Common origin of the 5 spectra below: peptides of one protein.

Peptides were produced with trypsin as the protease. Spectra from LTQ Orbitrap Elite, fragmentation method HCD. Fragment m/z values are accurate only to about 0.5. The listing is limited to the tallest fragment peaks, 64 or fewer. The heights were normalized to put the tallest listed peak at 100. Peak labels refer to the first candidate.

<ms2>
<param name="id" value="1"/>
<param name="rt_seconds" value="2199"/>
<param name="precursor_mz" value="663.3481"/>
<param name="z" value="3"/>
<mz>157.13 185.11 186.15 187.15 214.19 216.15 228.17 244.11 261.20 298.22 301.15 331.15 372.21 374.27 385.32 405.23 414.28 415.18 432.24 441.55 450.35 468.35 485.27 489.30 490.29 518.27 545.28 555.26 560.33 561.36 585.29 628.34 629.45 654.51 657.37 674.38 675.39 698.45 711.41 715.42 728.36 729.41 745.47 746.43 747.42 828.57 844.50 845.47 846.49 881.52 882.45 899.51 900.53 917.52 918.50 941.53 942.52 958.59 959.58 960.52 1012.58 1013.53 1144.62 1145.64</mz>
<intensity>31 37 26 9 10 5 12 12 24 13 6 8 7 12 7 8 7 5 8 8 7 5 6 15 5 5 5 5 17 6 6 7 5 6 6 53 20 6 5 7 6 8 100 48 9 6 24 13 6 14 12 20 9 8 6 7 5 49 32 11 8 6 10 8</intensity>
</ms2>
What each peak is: [(261.20, "y2"), (374.27, "y3"), (489.30, "y4"), (560.33, "y5"), (674.38, "y6"), (745.47, "y7"), (844.50, "y8"), (958.59, "y9"), (185.11, "b2"), (298.22, "b3"), (385.32, "b4"), (628.34, "b6"), (729.41, "b7"), (917.52, "b9"), (1144.62, "b11"), (244.11, "y2-NH3"), (728.36, "y7-NH3"), (941.53, "y9-NH3"), (711.41, "b7-H2O"), (899.51, "b9-H2O"), (450.35, "b9-H2O++"), (1012.58, "b10-H2O"), (157.13, "a2"), (490.29, "y4 iso1"), (561.36, "y5 iso1"), (675.39, "y6 iso1"), (746.43, "y7 iso1"), (845.47, "y8 iso1"), (900.53, "b9-H2O iso1"), (918.50, "b9 iso1"), (959.58, "y9 iso1"), (1145.64, "b11 iso1")]
Suggested sequence: ALLSQDTSTINVANADINK, 99%

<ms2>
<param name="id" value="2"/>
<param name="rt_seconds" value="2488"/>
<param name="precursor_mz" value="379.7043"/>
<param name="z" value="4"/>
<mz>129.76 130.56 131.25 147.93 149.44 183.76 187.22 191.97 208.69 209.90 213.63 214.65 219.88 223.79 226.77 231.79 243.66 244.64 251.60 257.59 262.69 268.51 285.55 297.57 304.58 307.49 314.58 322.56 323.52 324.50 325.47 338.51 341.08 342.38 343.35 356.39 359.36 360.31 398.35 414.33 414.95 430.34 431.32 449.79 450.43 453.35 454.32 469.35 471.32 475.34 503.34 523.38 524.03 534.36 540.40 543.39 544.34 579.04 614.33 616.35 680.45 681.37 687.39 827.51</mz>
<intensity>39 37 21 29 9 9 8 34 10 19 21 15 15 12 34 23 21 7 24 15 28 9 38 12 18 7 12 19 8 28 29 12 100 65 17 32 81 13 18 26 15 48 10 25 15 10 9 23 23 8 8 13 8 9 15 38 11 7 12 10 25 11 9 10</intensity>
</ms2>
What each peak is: [(359.36, "y3"), (430.34, "y4"), (543.39, "y5"), (680.45, "y6"), (341.08, "y6++"), (827.51, "y7"), (414.33, "y7++"), (449.79, "y8++"), (523.38, "y9++"), (342.38, "b3"), (471.32, "b4"), (579.04, "y10-H2O++"), (453.35, "b4-H2O"), (360.31, "y3 iso1"), (431.32, "y4 iso1"), (544.34, "y5 iso1"), (681.37, "y6 iso1")]
Suggested sequence: KNVEFAFHLAPDK, 99%

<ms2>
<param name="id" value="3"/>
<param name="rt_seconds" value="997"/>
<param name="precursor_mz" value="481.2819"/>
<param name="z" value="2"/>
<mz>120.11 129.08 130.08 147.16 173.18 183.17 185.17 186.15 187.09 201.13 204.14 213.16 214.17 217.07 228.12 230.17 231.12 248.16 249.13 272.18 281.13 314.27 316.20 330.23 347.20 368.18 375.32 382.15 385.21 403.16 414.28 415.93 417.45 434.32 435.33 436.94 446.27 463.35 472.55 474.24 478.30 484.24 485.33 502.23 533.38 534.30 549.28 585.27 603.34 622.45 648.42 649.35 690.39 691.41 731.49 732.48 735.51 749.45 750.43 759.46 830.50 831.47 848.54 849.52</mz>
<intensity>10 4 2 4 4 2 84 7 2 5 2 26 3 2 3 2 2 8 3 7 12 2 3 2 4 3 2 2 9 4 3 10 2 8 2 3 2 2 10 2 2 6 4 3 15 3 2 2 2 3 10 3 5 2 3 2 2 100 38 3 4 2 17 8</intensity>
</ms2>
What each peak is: [(147.16, "y1"), (248.16, "y2"), (347.20, "y3"), (434.32, "y4"), (533.38, "y5"), (648.42, "y6"), (749.45, "y7"), (848.54, "y8"), (213.16, "b2"), (314.27, "b3"), (230.17, "y2-H2O"), (330.23, "y3-NH3"), (731.49, "y7-H2O"), (830.50, "y8-H2O"), (415.93, "y8-H2O++"), (185.17, "a2"), (472.55, "parent-H2O++"), (435.33, "y4 iso1"), (534.30, "y5 iso1"), (649.35, "y6 iso1"), (750.43, "y7 iso1"), (849.52, "y8 iso1")]
Suggested sequence: IVTDVSVTK, 99%

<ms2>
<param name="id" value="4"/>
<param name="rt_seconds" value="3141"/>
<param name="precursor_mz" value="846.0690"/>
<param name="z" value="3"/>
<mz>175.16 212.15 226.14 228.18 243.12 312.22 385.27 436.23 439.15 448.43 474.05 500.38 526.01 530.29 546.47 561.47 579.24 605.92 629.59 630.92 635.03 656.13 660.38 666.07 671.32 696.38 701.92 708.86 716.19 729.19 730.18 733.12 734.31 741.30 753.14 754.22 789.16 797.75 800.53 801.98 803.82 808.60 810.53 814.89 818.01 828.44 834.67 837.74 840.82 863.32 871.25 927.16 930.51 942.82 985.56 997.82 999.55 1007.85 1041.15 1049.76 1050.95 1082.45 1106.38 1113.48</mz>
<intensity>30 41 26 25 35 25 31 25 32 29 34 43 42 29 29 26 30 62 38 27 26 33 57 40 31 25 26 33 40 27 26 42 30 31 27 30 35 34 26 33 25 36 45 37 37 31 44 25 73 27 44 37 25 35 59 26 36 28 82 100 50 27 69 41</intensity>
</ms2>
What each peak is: [(175.16, "y1"), (312.22, "y2"), (546.47, "y4"), (660.38, "y5"), (999.55, "y8"), (803.82, "y14++"), (985.56, "y17++"), (1049.76, "y18++"), (1106.38, "y19++"), (212.15, "b2"), (930.51, "b8"), (818.01, "b15++"), (1113.48, "y9 or b20++")]
Suggested sequence: NPNIQSYITGYGDNPLENPHHR, 99%

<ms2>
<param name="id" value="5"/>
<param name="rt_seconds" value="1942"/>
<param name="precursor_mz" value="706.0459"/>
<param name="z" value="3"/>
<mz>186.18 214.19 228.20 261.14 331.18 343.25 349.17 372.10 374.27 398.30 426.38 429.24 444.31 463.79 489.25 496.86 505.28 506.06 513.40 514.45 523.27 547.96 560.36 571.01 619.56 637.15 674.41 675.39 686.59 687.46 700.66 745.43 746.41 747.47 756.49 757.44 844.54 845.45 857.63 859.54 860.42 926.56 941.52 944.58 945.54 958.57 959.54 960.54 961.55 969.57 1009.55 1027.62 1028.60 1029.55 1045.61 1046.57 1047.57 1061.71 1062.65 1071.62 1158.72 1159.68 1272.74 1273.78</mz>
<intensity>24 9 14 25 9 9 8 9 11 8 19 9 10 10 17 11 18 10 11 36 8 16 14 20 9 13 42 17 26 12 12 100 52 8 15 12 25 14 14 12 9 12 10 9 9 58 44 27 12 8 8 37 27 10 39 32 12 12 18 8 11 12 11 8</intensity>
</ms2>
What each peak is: [(261.14, "y2"), (374.27, "y3"), (489.25, "y4"), (560.36, "y5"), (674.41, "y6"), (745.43, "y7"), (844.54, "y8"), (958.57, "y9"), (1071.62, "y10"), (426.38, "b4"), (513.40, "b5"), (756.49, "b7"), (857.63, "b8"), (429.24, "b8++"), (944.58, "b9"), (1045.61, "b10"), (523.27, "b10++"), (1158.72, "b11"), (1272.74, "b12"), (637.15, "b12++"), (686.59, "b13++"), (941.52, "y9-NH3"), (926.56, "b9-H2O"), (1027.62, "b10-H2O"), (514.45, "b10-H2O++"), (571.01, "b11-H2O++"), (398.30, "a4"), (675.39, "y6 iso1"), (746.41, "y7 iso1"), (845.45, "y8 iso1"), (959.54, "y9 iso1"), (1028.60, "b10-H2O iso1"), (1046.57, "b10 iso1"), (1273.78, "b12 iso1")]
Suggested sequence: KALLSQDTSTINVANADINK, 99%

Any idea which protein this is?
Glucanase (Ccel_0732, B8I7V4, Ruminiclostridium cellulolyticum).

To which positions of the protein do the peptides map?
KNVEFAFHLAPDK (162-174), IVTDVSVTK (288-296), NPNIQSYITGYGDNPLENPHHR (713-734), KALLSQDTSTINVANADINK (844-863), ALLSQDTSTINVANADINK (845-863).

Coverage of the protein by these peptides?
64 out of 885 residues (7%).